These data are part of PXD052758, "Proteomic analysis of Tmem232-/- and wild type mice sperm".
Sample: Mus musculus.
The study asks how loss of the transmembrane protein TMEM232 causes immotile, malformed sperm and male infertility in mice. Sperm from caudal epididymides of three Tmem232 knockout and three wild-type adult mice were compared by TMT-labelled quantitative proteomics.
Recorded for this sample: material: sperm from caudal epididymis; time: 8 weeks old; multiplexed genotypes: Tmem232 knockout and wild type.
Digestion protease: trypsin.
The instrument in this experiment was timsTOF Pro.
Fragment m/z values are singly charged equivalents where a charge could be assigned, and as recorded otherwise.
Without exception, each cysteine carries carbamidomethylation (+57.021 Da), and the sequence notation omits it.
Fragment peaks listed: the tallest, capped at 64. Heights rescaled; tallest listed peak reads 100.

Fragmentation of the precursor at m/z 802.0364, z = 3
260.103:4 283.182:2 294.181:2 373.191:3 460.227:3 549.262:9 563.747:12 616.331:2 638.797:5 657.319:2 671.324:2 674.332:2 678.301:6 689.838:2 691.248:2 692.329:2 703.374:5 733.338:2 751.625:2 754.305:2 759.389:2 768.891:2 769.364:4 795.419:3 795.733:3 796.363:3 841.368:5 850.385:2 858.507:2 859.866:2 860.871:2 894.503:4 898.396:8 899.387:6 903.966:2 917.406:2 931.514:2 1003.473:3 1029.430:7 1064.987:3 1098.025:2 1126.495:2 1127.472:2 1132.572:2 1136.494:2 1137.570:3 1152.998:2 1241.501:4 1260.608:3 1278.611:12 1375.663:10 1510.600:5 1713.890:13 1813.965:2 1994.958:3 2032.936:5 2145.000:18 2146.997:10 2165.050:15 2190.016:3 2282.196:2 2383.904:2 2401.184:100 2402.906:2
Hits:
  VCISILHAPGDDPMGYESSAER, 99%
PTMs: only the fixed ones | Chemical formula: C101H158N28O36S2 | Explained intensity: 33% | Protein: Ubiquitin-conjugating enzyme E2 G2 (Ube2g2, P60605) | Taxon: Mus musculus | Neutral mass: 2403.087 Da | Residues the ladder does not order: H7-A8, P9-D11, S18-R22
Matched peaks: 260.10 = b2 | 373.19 = b3 | 460.23 = b4 | 549.26 = y5 | 563.75 = y10^2 | 678.30 = y6 | 796.36 = prec-17^3 | 841.37 = y7 | 859.87 = y16^2 | 894.50 = b8 | 898.40 = y8 | 1029.43 = y9 | 1126.50 = y10 | 1153.00 = y21^2 | 1241.50 = y11 | 1260.61 = b12-18 | 1278.61 = b12 | 1375.66 = b13 | 1510.60 = y14 | 2145.00 = y20